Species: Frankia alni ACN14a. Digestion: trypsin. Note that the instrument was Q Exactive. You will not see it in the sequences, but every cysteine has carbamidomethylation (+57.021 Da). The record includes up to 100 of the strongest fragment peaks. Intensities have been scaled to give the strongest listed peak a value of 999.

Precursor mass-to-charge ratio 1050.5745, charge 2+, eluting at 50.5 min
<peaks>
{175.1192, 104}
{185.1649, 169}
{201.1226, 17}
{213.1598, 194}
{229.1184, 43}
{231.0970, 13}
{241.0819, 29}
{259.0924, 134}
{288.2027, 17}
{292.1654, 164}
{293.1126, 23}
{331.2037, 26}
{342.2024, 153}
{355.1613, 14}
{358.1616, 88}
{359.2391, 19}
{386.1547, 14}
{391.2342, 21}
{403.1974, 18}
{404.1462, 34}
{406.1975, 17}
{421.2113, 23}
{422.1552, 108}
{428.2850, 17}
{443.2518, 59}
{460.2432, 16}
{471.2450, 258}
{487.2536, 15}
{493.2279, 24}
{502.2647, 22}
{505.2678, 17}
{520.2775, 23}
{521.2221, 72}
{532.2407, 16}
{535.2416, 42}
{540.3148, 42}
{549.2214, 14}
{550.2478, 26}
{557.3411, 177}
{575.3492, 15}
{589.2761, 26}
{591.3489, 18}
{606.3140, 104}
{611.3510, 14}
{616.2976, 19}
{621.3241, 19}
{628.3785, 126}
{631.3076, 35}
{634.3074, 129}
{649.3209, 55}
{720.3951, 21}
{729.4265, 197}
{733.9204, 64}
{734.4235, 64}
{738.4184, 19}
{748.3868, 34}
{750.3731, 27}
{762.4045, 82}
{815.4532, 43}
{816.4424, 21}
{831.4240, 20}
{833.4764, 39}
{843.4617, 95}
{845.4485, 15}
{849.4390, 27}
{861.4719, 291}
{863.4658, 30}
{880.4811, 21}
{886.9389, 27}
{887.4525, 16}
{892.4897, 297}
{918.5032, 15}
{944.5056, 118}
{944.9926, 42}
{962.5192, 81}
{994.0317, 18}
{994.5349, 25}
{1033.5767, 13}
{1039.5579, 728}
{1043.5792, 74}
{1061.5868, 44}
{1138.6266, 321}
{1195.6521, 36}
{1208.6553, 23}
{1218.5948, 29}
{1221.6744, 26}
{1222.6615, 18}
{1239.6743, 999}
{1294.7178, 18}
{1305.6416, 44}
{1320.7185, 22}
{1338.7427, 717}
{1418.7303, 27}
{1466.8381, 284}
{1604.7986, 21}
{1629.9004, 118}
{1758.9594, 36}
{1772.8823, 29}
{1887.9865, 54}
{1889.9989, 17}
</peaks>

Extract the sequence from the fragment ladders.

The neutral mass of the precursor (m/z 1050.5745, 2+) is 2099.134 Da.

y ions read from the C-terminal end; the starting point is water plus a proton (19.018):
y1 175.1192: +156.1014 = R
y2 288.2027: +113.0835 = L/I
y3 359.2391: +71.0364 = A
y5 557.3411: +198.1020 = a gap that may be P + T (this step gives no order)
y6 628.3785: +71.0374 = A
y7 729.4265: +101.0480 = T
y8 892.4897: +163.0632 = Y
y9 1039.5579: +147.0682 = F
y10 1138.6266: +99.0687 = V
y11 1239.6743: +101.0477 = T
y12 1338.7427: +99.0684 = V
y13 1466.8381: +128.0954 = K
y14 1629.9004: +163.0623 = Y
y16 1887.9865: +258.0861 = maybe E + E
Delta (MH+ - last y): 212.16 = a gap that may be L/I + V (this step gives no order)

The b ladder begins at 1.007 (a proton) and is read from the N-terminus:
b2 213.1598: +212.1525 = a gap that may be L/I + V (this step gives no order)
b3 342.2024: +129.0426 = E
b4 471.2450: +129.0426 = E
b5 634.3074: +163.0624 = Y
b6 762.4045: +128.0971 = K
b7 861.4719: +99.0674 = V
b8 962.5192: +101.0473 = T
b9 1061.5868: +99.0676 = V
b10 1208.6553: +147.0685 = F

That gives [212.1525]EEYKVTVFYTA[198.1020]ALR; these steps do not settle the rest. L is written for L/I.

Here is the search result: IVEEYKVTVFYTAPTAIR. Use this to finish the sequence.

- IV: calculated 212.152, observed 212.1525
- PT: calculated 198.100, observed 198.1020
The whole peptide comes to 2099.130 Da, against 2099.134 measured.

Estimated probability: 99%
Marked peaks: 175.1192 = y_1, 185.1649 = a_2, 201.1226 = int(VT), 213.1598 = b_2, 229.1184 = int(VE), 231.0970 = int(EE-CO), 241.0819 = int(EE-H2O), 259.0924 = int(EE), 288.2027 = y_2, 292.1654 = int(YK), 293.1126 = int(EY), 342.2024 = b_3, 358.1616 = int(VEE), 359.2391 = y_3, 391.2342 = int(YKV), 403.1974 = int(EYK-H2O), 404.1462 = int(EEY-H2O), 421.2113 = int(EYK), 422.1552 = int(EEY), 428.2850 = int(KVTV), 443.2518 = a_4, 471.2450 = b_4, 520.2775 = y_9 2+, 521.2221 = int(VEEY), 540.3148 = y_5-NH3, 550.2478 = int(EEYK), 557.3411 = y_5, 606.3140 = a_5, 611.3510 = y_6-NH3, 616.2976 = b_5-H2O, 628.3785 = y_6, 634.3074 = b_5, 729.4265 = y_7, 733.9204 = y_13 2+, 734.4235 = y_13 2+ M+1, 762.4045 = b_6, 815.4532 = y_14 2+, 833.4764 = a_7, 843.4617 = b_7-H2O, 861.4719 = b_7, 892.4897 = y_8, 944.5056 = y_16 2+, 962.5192 = b_8, 994.0317 = y_17 2+, 994.5349 = y_17 2+ M+1, 1039.5579 = y_9, 1043.5792 = b_9-H2O, 1061.5868 = b_9, 1138.6266 = y_10, 1208.6553 = b_10, 1221.6744 = y_11-H2O, 1239.6743 = y_11, 1338.7427 = y_12, 1466.8381 = y_13, 1629.9004 = y_14, 1887.9865 = y_16